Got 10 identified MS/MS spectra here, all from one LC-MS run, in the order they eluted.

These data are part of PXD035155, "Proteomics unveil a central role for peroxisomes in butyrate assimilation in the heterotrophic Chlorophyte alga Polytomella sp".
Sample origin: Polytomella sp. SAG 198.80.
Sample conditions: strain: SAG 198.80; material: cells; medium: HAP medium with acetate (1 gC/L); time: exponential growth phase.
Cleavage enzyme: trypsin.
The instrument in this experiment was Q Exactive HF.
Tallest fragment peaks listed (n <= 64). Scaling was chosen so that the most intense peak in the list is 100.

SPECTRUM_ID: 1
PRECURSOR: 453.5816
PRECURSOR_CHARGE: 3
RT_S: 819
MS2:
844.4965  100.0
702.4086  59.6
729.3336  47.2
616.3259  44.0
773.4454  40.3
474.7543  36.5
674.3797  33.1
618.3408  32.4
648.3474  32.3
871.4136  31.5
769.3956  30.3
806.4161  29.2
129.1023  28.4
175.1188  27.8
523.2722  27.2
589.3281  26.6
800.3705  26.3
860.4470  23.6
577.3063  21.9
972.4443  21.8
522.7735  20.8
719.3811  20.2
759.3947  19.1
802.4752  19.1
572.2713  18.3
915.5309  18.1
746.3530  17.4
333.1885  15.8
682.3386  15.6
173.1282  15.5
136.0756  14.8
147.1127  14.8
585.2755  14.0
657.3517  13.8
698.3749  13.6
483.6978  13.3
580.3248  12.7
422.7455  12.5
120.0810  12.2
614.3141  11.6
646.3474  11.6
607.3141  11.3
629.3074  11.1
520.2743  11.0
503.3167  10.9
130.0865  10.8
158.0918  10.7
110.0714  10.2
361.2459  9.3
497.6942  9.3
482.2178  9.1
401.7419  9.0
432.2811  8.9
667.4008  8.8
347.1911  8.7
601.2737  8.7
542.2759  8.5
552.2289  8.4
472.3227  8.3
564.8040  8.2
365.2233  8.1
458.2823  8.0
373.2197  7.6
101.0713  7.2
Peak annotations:
147.1127: y1
347.1911: y3
589.3281: y5
702.4086: y6
773.4454: y7
844.4965: y8
422.7455: y8^2+
129.1023: y1-H2O
130.0865: y1-NH3
158.0918: a2
Match: NADTLAALNKAEK - confident

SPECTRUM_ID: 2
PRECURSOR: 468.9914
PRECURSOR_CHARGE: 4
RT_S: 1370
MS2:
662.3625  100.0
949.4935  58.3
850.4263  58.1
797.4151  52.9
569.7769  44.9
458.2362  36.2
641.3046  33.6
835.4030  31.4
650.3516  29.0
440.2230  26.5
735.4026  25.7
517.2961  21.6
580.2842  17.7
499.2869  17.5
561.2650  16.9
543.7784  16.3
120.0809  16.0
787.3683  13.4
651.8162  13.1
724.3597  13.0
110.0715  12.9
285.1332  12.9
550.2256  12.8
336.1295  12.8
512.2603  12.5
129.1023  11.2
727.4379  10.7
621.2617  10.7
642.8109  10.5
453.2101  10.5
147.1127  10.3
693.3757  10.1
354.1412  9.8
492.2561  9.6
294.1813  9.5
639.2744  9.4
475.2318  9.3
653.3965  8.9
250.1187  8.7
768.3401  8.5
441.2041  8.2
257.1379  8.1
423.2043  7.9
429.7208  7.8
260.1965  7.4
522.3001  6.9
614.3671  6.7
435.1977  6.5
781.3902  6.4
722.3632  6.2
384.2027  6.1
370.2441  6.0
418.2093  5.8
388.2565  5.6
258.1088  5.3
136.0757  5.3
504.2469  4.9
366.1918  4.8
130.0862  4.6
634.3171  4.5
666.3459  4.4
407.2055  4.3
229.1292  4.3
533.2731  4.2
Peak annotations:
147.1127: y1
260.1965: y2
388.2565: y3
517.2961: y4
735.4026: y6
850.4263: y7
949.4935: y8
543.7784: y9^2+
651.8162: y11^2+
458.2362: b4
512.2603: b9^2+
569.7769: b10^2+
129.1023: y1-H2O
130.0862: y1-NH3
370.2441: y3-H2O
499.2869: y4-H2O
642.8109: y11-H2O^2+
120.0809: b2-H2O^2+
440.2230: b4-H2O
441.2041: b4-NH3
561.2650: b10-NH3^2+
258.1088: internal EQ
336.1295: internal ESH-H2O
354.1412: internal ESH
453.2101: internal ESHV
110.0715: H immonium
Match: KQNSIESHVDAFEQLK - confident

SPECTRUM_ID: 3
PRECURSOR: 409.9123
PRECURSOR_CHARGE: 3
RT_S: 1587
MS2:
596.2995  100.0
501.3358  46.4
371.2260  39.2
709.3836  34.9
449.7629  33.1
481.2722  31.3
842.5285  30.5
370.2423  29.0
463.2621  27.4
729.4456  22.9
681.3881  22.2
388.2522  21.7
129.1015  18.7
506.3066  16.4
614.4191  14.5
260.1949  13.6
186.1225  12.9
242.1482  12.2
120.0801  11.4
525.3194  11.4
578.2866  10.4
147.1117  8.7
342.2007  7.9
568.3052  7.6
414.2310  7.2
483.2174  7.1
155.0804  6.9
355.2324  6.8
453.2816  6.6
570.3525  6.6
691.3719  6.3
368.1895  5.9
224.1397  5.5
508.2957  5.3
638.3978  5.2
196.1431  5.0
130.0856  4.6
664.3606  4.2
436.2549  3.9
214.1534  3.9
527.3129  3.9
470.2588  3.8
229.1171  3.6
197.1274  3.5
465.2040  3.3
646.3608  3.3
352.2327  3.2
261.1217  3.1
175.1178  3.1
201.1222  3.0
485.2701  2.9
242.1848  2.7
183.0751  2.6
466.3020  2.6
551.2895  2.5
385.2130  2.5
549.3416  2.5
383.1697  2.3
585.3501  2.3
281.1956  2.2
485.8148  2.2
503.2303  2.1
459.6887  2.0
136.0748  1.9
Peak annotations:
147.1117: y1
260.1949: y2
388.2522: y3
501.3358: y4
614.4191: y5
729.4456: y6
842.5285: y7
485.8148: y8^2+
129.1015: y1-H2O
130.0856: y1-NH3
242.1848: y2-H2O
370.2423: y3-H2O
371.2260: y3-NH3
183.0751: b2-H2O
368.1895: b4-H2O
481.2722: b5-H2O
596.2995: b6-H2O
709.3836: b7-H2O
186.1225: internal GK
201.1222: internal LD-CO
214.1534: internal IQ-CO
229.1171: internal LD
242.1482: internal IQ
342.2007: internal LDL
355.2324: internal LIQ
414.2310: internal GKLD
470.2588: internal DLIQ
Match: EAGKLDLIQLK - confident

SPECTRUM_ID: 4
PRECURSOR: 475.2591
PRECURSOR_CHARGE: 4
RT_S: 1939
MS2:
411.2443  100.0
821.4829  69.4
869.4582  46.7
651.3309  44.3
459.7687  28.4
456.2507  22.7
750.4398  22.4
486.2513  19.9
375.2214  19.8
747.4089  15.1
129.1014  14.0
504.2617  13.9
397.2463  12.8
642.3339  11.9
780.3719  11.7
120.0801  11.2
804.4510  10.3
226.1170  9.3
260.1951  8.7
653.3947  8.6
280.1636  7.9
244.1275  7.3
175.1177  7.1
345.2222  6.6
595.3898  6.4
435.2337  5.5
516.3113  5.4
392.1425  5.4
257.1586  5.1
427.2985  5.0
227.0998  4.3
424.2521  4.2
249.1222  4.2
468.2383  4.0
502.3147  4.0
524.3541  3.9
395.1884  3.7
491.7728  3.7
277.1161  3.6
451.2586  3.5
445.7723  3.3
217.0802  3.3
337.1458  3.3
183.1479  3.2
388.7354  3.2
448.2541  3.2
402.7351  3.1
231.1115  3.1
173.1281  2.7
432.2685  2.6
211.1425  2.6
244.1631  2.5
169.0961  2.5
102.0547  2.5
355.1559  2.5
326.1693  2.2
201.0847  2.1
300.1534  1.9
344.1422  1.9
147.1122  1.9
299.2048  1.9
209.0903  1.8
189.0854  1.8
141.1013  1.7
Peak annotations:
260.1951: y2
375.2214: y3
504.2617: y4
651.3309: y5
326.1693: y5^2+
780.3719: y6
299.2048: b3
427.2985: b4
524.3541: b5
653.3947: b6
750.4398: b7
821.4829: b8
411.2443: b8^2+
459.7687: b9^2+
516.3113: b10^2+
486.2513: y4-H2O
169.0961: b2-NH3
141.1013: b3-H2O^2+
804.4510: b8-NH3
402.7351: b8-NH3^2+
451.2586: b9-NH3^2+
183.1479: internal PL-CO
189.0854: internal SE-CO
209.0903: internal PE-H2O
211.1425: internal PL
217.0802: internal SE
227.0998: internal PE
244.1275: internal DK
249.1222: internal EF-CO
277.1161: internal EF
392.1425: internal FED
395.1884: internal PEPA
102.0547: E immonium
120.0801: F immonium
Match: KGLKPEPAPLSEFEDKL - confident

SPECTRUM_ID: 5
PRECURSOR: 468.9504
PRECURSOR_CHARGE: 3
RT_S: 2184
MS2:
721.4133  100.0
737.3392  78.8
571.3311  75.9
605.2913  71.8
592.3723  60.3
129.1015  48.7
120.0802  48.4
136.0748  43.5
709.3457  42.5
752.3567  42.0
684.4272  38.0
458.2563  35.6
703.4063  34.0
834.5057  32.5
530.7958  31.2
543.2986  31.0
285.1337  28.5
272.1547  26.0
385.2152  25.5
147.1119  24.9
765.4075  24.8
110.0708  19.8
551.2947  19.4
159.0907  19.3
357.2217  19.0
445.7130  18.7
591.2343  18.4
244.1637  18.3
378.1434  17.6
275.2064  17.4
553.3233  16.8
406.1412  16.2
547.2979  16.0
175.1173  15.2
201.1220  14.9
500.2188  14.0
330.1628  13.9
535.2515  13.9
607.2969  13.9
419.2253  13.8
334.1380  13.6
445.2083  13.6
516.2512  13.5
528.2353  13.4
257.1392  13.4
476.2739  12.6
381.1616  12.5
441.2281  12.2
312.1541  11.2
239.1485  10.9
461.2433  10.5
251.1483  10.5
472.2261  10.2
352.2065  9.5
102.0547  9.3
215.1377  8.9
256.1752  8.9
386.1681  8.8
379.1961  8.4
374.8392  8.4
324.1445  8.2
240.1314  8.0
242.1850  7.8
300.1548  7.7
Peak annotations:
147.1119: y1
275.2064: y2
592.3723: y5
721.4133: y6
834.5057: y7
242.1850: b2
458.2563: b4
571.3311: b5
684.4272: b6
129.1015: y1-H2O
703.4063: y6-H2O
352.2065: y6-H2O^2+
441.2281: b4-NH3
553.3233: b5-H2O
300.1548: internal LEG
312.1541: internal LSE-H2O
330.1628: internal LSE
334.1380: internal EGF
102.0547: E immonium
120.0802: F immonium
Match: KLSELLEGFIKK - confident

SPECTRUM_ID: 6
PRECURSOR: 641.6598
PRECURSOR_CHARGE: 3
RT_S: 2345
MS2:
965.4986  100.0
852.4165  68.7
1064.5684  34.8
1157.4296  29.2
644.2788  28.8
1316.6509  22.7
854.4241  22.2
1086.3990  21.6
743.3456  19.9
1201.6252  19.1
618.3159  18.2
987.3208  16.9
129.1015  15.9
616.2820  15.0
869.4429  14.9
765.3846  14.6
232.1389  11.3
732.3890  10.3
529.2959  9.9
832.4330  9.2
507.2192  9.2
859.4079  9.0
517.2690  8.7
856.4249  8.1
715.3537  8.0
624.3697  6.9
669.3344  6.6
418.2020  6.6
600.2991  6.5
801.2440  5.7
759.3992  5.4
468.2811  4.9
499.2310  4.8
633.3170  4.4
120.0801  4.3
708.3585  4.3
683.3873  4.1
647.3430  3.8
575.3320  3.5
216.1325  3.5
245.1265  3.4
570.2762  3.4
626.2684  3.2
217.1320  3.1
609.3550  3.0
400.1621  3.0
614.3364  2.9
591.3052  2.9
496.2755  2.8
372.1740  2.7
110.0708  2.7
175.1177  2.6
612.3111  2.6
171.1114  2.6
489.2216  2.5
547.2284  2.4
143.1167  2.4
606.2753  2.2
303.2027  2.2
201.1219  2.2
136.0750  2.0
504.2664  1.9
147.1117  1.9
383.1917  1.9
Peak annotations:
175.1177: y1
232.1389: y2
418.2020: y4
517.2690: y5
618.3159: y6
765.3846: y7
383.1917: y7^2+
852.4165: y8
965.4986: y9
1064.5684: y10
1201.6252: y11
1316.6509: y12
854.4241: y15^2+
216.1325: b2
859.4079: b7
143.1167: internal VA-CO
171.1114: internal VA
201.1219: internal LS
217.1320: internal PF-CO
245.1265: internal PF
400.1621: internal FDH
507.2192: internal PFFD
547.2284: internal FFDH
644.2788: internal PFFDH
743.3456: internal PFFDHV
110.0708: H immonium
120.0801: F immonium
Match: SKPFFDHVLSFTVADGR - confident

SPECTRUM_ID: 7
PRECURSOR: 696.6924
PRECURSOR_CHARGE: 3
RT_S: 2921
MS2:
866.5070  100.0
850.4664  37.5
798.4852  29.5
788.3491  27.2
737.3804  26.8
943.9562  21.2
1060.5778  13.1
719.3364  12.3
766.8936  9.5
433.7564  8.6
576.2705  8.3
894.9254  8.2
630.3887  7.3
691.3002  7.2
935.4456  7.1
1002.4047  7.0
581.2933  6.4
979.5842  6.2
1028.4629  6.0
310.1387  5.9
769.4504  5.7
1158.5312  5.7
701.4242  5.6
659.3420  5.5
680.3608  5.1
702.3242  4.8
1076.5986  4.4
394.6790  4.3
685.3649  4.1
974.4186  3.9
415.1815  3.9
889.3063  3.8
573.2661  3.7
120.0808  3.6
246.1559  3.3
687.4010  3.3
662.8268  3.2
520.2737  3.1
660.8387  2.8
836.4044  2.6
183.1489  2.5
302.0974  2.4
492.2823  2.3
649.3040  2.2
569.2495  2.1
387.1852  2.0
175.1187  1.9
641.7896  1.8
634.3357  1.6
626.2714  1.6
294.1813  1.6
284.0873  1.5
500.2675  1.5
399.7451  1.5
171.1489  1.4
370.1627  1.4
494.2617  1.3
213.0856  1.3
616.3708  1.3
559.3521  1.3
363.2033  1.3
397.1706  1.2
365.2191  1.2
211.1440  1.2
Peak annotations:
294.1813: y2
365.2191: y3
494.2617: y4
581.2933: y5
680.3608: y6
737.3804: y7
850.4664: y8
685.3649: y13^2+
719.3364: b7
1028.4629: b10
310.1387: internal PPD
387.1852: internal VSEA
520.2737: internal PPDPI
120.0808: F immonium
Match: FSGVEQAPPDPILGVSEAFK - fairly confident

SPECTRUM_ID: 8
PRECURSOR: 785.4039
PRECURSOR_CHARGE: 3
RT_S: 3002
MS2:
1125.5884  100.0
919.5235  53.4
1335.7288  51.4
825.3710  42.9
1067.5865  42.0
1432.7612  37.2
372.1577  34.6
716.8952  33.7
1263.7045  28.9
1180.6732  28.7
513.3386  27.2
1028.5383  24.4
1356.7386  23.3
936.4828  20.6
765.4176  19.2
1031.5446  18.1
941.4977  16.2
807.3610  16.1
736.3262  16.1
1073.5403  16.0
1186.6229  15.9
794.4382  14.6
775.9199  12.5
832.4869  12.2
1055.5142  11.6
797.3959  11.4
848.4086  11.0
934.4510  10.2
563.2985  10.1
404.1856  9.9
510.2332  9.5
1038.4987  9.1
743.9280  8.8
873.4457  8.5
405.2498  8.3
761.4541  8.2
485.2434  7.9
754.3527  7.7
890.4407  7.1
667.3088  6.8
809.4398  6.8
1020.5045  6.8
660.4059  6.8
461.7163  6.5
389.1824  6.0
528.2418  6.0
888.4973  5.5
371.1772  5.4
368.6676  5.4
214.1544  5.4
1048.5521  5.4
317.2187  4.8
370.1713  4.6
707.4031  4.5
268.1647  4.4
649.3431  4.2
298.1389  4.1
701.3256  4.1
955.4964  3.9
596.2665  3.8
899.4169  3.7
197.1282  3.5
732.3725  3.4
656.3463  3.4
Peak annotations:
707.4031: y7
794.4382: y8
941.4977: y9
1028.5383: y10
1125.5884: y11
563.2985: y11^2+
1335.7288: y13
716.8952: y14^2+
765.4176: y15^2+
298.1389: b3
596.2665: b7
667.3088: b8
825.3710: b10
736.3262: b9-H2O
807.3610: b10-H2O
370.1713: internal PSGGA
405.2498: internal PPPL
Match: PEAPSGGASAPPPLPSFSFAASALK - fairly confident

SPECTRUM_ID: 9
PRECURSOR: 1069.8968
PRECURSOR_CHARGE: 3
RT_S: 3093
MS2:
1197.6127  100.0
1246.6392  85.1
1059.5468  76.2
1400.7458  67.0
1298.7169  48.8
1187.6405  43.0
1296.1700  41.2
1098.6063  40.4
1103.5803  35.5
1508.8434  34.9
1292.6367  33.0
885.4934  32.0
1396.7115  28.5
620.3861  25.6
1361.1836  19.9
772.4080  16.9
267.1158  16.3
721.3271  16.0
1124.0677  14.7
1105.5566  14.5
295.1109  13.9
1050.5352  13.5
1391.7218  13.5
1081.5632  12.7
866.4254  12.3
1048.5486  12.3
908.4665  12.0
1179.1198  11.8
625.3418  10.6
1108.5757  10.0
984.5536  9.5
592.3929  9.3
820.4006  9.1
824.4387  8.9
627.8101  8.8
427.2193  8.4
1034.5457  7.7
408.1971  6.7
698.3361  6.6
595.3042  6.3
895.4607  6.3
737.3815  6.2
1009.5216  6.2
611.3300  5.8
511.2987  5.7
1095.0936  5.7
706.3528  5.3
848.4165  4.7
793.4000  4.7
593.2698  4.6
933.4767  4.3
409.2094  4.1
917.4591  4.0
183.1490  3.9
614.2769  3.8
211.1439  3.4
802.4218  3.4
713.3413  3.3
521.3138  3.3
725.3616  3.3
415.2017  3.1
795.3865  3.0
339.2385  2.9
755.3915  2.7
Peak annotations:
511.2987: y4
625.3418: y5
772.4080: y6
885.4934: y7
984.5536: y8
1098.6063: y9
1298.7169: y11
1508.8434: y13
1187.6405: y21^2+
1400.7458: y25^2+
295.1109: b2
408.1971: b3
1095.0936: y19-NH3^2+
1179.1198: y21-NH3^2+
267.1158: a2
339.2385: internal PLK
427.2193: internal PLSE
595.3042: internal PLSEPA
698.3361: internal PLKDDE
Match: MYLPLSEPAPLKDDEPITVNVLFNHVQK - fairly confident

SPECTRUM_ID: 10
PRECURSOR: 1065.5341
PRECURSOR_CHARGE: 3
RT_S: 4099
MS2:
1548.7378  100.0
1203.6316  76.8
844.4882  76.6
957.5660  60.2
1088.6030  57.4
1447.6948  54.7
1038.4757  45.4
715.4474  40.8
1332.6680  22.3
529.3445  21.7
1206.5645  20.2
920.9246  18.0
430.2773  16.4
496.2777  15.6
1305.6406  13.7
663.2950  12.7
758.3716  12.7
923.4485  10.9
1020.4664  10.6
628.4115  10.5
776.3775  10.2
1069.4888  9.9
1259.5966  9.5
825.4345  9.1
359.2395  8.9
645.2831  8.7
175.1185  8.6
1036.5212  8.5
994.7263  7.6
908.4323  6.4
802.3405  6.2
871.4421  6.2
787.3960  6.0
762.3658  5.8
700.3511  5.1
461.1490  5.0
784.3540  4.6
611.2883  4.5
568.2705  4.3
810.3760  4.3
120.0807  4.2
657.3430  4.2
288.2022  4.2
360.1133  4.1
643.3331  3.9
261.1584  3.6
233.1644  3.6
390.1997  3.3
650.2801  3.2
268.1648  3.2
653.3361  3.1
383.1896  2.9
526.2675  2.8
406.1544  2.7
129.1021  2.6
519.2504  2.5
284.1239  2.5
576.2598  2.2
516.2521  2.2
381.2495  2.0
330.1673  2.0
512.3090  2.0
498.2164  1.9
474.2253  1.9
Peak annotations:
175.1185: y1
288.2022: y2
359.2395: y3
430.2773: y4
529.3445: y5
628.4115: y6
715.4474: y7
844.4882: y8
957.5660: y9
1088.6030: y10
1203.6316: y11
1332.6680: y12
1447.6948: y13
1548.7378: y14
261.1584: b2
390.1997: b3
519.2504: b4
576.2598: b5
663.2950: b6
776.3775: b7
923.4485: b8
1038.4757: b9
1206.5645: b11
1305.6406: b12
512.3090: y5-NH3
645.2831: b6-H2O
758.3716: b7-H2O
1020.4664: b9-H2O
233.1644: a2
268.1648: internal PAV
284.1239: internal DPA
330.1673: internal DIT
381.2495: internal PAVL
383.1896: internal DPAV
461.1490: internal TDED
496.2777: internal PAVLD
120.0807: F immonium
Match: IFEEGSLFDPAVLDITDEDMLESVVAAIR - confident